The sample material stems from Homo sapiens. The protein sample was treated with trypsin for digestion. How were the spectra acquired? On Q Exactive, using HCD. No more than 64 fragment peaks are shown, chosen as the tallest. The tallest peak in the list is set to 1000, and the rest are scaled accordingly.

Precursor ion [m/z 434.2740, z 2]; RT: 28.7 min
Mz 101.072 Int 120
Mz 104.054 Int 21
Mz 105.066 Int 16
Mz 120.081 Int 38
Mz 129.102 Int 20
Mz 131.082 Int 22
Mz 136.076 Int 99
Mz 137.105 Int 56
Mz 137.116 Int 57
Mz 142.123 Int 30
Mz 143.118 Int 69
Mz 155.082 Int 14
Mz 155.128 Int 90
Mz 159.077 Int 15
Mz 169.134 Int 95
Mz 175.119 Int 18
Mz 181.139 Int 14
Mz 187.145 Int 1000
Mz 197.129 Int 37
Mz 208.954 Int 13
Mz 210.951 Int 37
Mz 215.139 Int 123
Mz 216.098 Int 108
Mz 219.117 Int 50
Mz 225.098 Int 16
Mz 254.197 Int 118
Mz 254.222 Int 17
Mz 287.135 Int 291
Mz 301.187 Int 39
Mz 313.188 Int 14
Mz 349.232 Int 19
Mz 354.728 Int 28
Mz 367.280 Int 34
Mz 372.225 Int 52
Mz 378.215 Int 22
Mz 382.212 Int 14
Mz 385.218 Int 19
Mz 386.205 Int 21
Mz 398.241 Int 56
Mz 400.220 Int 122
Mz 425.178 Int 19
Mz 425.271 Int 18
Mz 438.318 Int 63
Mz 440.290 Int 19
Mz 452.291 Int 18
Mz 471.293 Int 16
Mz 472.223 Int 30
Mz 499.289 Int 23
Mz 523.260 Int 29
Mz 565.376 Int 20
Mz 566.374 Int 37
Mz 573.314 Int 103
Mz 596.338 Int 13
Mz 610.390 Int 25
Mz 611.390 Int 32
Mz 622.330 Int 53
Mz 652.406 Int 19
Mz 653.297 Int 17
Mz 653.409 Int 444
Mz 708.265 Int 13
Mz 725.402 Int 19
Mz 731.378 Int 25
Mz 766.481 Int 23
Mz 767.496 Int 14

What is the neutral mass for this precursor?
From (m/z − 1.00728) × 2 we get 866.533 Da.

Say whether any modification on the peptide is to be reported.
Yes, this peptide carries a heavy SILAC label on K8.

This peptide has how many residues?
8 residues long.

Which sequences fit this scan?
TLSQAIVK(+8.01)
Posterior probability: 0.99

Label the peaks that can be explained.
Q immonium 101.072, y1-H2O 137.116, y1 155.128, a2 187.145, b2-H2O 197.129, b2 215.139, SQ internal 216.098, y2 254.197, SQA internal 287.135, QAI internal 313.188, y3 367.280, LSQA internal 400.220, precursor-H2O^2+ 425.271, y4 438.318, y5 566.374, b6-H2O 596.338, y6 653.409, y7 766.481

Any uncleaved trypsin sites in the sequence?
None.

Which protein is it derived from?
U2 snRNP-associated SURP motif-containing protein (U2SURP, O15042), residues 411 to 418.

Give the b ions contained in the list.
b2.